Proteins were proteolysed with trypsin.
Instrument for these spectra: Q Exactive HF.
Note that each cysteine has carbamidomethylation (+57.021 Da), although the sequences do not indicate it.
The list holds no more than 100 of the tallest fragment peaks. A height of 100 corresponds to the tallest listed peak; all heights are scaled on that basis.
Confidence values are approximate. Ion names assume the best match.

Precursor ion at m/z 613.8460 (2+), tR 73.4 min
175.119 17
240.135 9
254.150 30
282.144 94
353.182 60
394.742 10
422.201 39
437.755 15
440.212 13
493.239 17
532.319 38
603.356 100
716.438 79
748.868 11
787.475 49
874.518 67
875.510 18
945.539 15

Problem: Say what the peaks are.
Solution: 175.119 (y1), 254.150 (a3), 282.144 (b3), 353.182 (b4), 422.201 (b5-H2O), 437.755 (y8^2), 440.212 (b5), 493.239 (b6-H2O), 532.319 (y4), 603.356 (y5), 716.438 (y6), 787.475 (y7), 874.518 (y8), 945.539 (y9)

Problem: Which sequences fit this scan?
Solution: [Gln->pyro-Glu]-QAVASAIATQKR
Confidence in the match: 99%

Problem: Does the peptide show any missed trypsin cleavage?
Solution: Yes, 1; the enzyme did not cut after K11.

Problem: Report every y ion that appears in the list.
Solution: y1, y4, y5, y6, y7, y8 and y9.

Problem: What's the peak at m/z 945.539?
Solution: m/z: 945.539 | Ion: y9 | Description: the last 9 residues (ASAIATQKR), charge 1+

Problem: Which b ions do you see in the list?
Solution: b3, b4 and b5.